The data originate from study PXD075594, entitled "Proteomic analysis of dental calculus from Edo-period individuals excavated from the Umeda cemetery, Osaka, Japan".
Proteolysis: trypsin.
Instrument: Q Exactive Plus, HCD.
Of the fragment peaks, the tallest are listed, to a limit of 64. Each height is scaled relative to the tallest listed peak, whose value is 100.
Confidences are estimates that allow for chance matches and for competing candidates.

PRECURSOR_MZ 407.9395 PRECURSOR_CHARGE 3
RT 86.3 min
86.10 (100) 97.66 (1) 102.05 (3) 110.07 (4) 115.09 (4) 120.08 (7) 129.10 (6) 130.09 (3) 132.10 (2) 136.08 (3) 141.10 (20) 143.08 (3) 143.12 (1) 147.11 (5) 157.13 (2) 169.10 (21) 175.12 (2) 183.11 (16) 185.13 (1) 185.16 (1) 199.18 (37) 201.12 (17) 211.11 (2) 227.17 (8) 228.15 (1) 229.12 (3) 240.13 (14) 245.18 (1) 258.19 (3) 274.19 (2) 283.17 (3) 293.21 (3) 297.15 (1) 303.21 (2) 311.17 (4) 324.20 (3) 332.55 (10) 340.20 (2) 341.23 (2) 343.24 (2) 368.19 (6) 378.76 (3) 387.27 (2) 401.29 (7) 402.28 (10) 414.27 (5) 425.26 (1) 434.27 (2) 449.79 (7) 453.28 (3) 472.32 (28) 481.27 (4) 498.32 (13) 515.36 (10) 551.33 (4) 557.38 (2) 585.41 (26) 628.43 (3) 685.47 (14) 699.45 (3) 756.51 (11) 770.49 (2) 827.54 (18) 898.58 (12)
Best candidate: LLPAAAGLLVRK [high]
Precursor error: -0.2 ppm | Intensity explained: 68% | Backbone bonds with an ion: 9 of 11 | Neutral mass: 1220.797 Da | Order taken from the database: G7-L8
Ion assignments: imm L/I = 86.10; int. AA-CO = 115.09; y1-H2O = 129.10; y1-NH3 = 130.09; int. PA-CO = 141.10; int. AA = 143.08; y1 = 147.11; int. PA = 169.10; a2 = 199.18; b2 = 227.17; int. PAA = 240.13; y4^2 = 258.19; y2 = 303.21; int. PAAA = 311.17; y10^3 = 332.55; y6^2 = 343.24; int. PAAAG = 368.19; y7^2 = 378.76; y3 = 402.28; y8^2 = 414.27; y9^2 = 449.79; int. PAAAGL = 481.27; y10^2 = 498.32; y4 = 515.36; y6 = 685.47; y7 = 756.51; y8 = 827.54; y9 = 898.58